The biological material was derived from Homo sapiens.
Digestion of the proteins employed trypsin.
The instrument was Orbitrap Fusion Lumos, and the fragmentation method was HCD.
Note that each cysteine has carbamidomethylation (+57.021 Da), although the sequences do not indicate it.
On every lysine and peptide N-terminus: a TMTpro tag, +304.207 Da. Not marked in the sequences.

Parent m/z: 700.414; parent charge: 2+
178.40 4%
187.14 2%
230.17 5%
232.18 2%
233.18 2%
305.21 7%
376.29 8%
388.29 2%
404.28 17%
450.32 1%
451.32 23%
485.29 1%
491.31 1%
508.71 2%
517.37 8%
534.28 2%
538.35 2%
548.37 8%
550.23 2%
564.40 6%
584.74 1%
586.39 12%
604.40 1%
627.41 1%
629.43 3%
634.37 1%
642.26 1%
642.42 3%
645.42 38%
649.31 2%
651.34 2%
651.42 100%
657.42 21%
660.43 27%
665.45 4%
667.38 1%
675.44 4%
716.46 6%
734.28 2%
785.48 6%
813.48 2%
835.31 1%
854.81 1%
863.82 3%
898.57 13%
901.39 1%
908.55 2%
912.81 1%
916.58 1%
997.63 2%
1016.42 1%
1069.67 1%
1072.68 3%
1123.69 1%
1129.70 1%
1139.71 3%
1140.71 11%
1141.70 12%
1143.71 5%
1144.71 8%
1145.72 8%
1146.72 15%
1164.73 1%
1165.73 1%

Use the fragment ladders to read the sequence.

Precursor: m/z 700.414; charge: 2+; neutral mass: 1398.813 Da.

y series, reading in from the C-terminus, initial value water plus a proton (19.018):
y1 451.32: +432.30 = K(+304.21)
y2 548.37: +97.05 = P
y3 645.42: +97.05 = P
y4 716.46: +71.04 = A
Taking the last y ion from MH+ leaves 683.36 = residues not identified by this step

Stepping through the b ions from the N-terminus, beginning from a proton (1.007):
b1 404.28: +403.27 = V with the terminal +304.21
b2 517.37: +113.09 = L/I

Joining the ladders at b 517.37 and y 716.46: 167.00 = S(+79.97)

The peptide matched here is VLS[Phospho]APPK; its mass is calculated as 1398.813 Da. The steps do not tell L from I, so the letters chosen there are not shown by the ladders.

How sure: high, 99%
What each peak is:
  451.32 y1 +K
  548.37 y2 +P
  645.42 y3 +P
  716.46 y4 +A
  404.28 b1 +V
  517.37 b2 +L
  627.41 y3-H2O
  785.48 y5-H3PO4
  898.57 y6-H3PO4
  586.39 b3-H3PO4
  657.42 b4-H3PO4
  376.29 a1
  651.42 parent-H3PO4(2+)
  305.21 intact tag